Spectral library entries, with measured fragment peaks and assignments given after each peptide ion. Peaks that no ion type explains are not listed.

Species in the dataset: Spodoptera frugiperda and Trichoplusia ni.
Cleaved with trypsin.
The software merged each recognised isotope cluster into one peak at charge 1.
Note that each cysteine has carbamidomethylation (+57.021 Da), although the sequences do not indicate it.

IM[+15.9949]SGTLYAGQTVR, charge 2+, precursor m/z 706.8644
<peaks>
  136.076; 35 [imm(Y)]
  175.119; 216 [y1]
  197.128; 111 [b2-CH4SO]
  228.098; 34 [internal SGT-H2O]
  246.108; 32 [internal SGT]
  257.161; 194 [y2-NH3]
  261.127; 301 [b2]
  284.160; 54 [b3-CH4SO]
  341.183; 53 [b4-CH4SO]
  348.156; 50 [b3]
  375.234; 61 [y3]
  393.143; 45 [internal M[+15.9949]SGT]
  560.315; 240 [y5]
  631.353; 396 [y6]
  674.863; 44 [precursor-CH4SO++]
  794.417; 602 [y7]
  907.504; 302 [y8]
  1008.547; 160 [y9]
  1065.568; 251 [y10]
  1134.586; 161 [y11-H2O]
  1152.600; 999 [y11]
  1235.635; 65 [y12-CH4SO]
</peaks>
Assignment confidence: firm, 99%

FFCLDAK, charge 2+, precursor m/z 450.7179
<peaks>
  120.081; 999 [imm(F)]
  129.102; 83 [y1-H2O]
  130.086; 32 [y1-NH3]
  133.043; 54 [imm(C(cam))]
  147.112; 70 [y1]
  200.139; 24 [y2-H2O]
  218.149; 152 [y2]
  246.127; 74 [internal CL-CO]
  267.149; 170 [a2]
  274.121; 46 [internal CL]
  295.144; 20 [b2]
  308.105; 54 [internal FC]
  333.176; 80 [y3]
  389.148; 123 [internal CLD]
  446.260; 43 [y4]
  460.185; 17 [internal CLDA]
  536.217; 16 [internal FCLD]
  589.264; 13 [y5-NH3]
  606.290; 124 [y5]
  753.357; 66 [y6]
</peaks>
Assignment confidence: firm, 99%

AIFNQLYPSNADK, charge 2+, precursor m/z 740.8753
<peaks>
  120.081; 887 [imm(F)]
  129.102; 268 [y1-H2O]
  130.086; 132 [y1-NH3]
  136.076; 298 [imm(Y)]
  147.113; 220 [y1]
  157.097; 56 [internal PS-CO]
  157.133; 465 [a2]
  185.092; 45 [internal PS]
  185.128; 260 [b2]
  234.124; 51 [internal FN-CO]
  242.150; 53 [internal QL]
  243.109; 158 [internal NQ]
  262.118; 216 [internal FN]
  262.141; 71 [y2]
  299.135; 86 [internal PSN]
  333.177; 73 [y3]
  356.192; 90 [internal NQL]
  370.172; 101 [internal PSNA]
  390.177; 146 [internal FNQ]
  447.218; 90 [y4]
  485.197; 180 [internal PSNAD]
  534.251; 97 [y5]
  557.273; 46 [b5-NH3]
  613.297; 56 [y6-H2O]
  614.279; 90 [y6-NH3]
  631.304; 999 [y6]
  794.366; 433 [y7]
  907.449; 166 [y8]
  1018.482; 69 [y9-NH3]
</peaks>
Assignment confidence: firm, 99%

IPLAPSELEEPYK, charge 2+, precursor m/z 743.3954
<peaks>
  129.102; 150 [y1-H2O]
  130.087; 116 [y1-NH3]
  136.076; 143 [imm(Y)]
  147.113; 178 [y1]
  183.149; 729 [a2]
  211.144; 999 [b2]
  282.181; 698 [internal PLA]
  296.124; 73 [internal PSE-H2O]
  306.217; 83 [b3-H2O]
  310.176; 66 [y2]
  314.135; 119 [internal PSE]
  324.228; 179 [b3]
  367.271; 106 [a4]
  395.266; 178 [b4]
  407.230; 444 [y3]
  427.219; 76 [internal PSEL]
  518.262; 165 [y4-H2O]
  536.272; 119 [y4]
  665.316; 77 [y5]
  685.306; 169 [internal PSELEE]
  778.405; 102 [y6]
  994.474; 185 [y8]
  1091.526; 976 [y9]
  1162.564; 390 [y10]
  1275.651; 149 [y11]
</peaks>
Assignment confidence: firm, 99%

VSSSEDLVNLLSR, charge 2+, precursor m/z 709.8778
<peaks>
  147.076; 137 [internal SS-CO]
  157.061; 146 [internal SS-H2O]
  159.113; 439 [a2]
  169.097; 278 [b2-H2O]
  175.071; 182 [internal SS]
  175.119; 399 [y1]
  183.113; 65 [internal LS-H2O]
  187.108; 415 [b2]
  189.087; 67 [internal SE-CO]
  199.071; 96 [internal SE-H2O]
  200.139; 98 [internal NL-CO]
  201.123; 232 [internal LS]
  217.081; 124 [internal SE]
  228.134; 98 [internal NL]
  229.118; 137 [internal DL]
  245.076; 78 [internal ED]
  256.129; 289 [b3-H2O]
  262.151; 363 [y2]
  314.097; 84 [internal SED-H2O]
  327.203; 77 [internal LVN]
  332.108; 167 [internal SED]
  343.162; 98 [b4-H2O]
  358.162; 59 [internal EDL]
  375.235; 287 [y3]
  419.140; 106 [internal SSED]
  488.319; 221 [y4]
  585.338; 83 [y5-NH3]
  602.361; 970 [y5]
  701.430; 976 [y6]
  814.514; 747 [y7]
  929.541; 999 [y8]
  1040.571; 86 [y9-H2O]
  1058.582; 495 [y9]
  1145.614; 518 [y10]
  1232.645; 654 [y11]
  1319.680; 426 [y12]
</peaks>
Assignment confidence: firm, 99%